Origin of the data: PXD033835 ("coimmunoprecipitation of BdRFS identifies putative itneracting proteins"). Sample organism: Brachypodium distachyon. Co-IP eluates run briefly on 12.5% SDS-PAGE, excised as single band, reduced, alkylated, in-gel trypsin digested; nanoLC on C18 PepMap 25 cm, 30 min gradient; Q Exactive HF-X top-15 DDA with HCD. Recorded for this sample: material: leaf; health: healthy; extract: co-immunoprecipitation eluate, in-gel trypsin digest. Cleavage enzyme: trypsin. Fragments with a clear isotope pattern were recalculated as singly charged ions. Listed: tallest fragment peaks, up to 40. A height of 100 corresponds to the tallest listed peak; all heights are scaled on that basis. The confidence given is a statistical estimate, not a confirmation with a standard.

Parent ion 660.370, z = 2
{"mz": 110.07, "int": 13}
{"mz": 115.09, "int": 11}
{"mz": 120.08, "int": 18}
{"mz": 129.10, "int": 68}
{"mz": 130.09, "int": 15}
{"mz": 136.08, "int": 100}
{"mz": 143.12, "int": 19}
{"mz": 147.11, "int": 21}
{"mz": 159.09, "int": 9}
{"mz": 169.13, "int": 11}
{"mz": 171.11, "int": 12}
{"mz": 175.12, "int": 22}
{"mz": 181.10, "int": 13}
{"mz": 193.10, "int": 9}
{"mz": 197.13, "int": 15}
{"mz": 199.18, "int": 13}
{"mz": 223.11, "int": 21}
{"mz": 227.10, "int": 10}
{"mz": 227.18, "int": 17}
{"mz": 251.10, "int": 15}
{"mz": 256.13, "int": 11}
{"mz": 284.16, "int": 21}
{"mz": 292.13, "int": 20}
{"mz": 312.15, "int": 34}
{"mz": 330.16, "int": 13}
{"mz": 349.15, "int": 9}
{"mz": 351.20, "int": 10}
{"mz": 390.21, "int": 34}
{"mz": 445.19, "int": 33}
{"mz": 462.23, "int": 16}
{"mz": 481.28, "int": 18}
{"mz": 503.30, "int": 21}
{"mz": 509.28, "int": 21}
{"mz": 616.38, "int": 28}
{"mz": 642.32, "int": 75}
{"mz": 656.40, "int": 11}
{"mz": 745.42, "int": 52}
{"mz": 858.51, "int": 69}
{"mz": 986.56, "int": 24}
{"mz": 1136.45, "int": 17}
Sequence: LGYQLELISQR (high, 99%)
Monoisotopic mass: 1318.7245 Da
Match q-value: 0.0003
Protein match: Protein-ribulosamine 3-kinase, chloroplastic (LOC100846855, A0A0Q3HMB5)
Protein positions: 216-226
Species: Brachypodium distachyon
Order not shown by the fragments: L1-G2, S9-Q10
Marked peaks:
* 136.08 = imm. Y
* 143.12 = a2
* 171.11 = b2
* 175.12 = y1
* 199.18 = internal LI-28
* 227.18 = internal LI
* 292.13 = internal YQ
* 349.15 = internal GYQ
* 390.21 = y3
* 462.23 = b4
* 503.30 = y4
* 616.38 = y5
* 745.42 = y6
* 858.51 = y7
* 986.56 = y8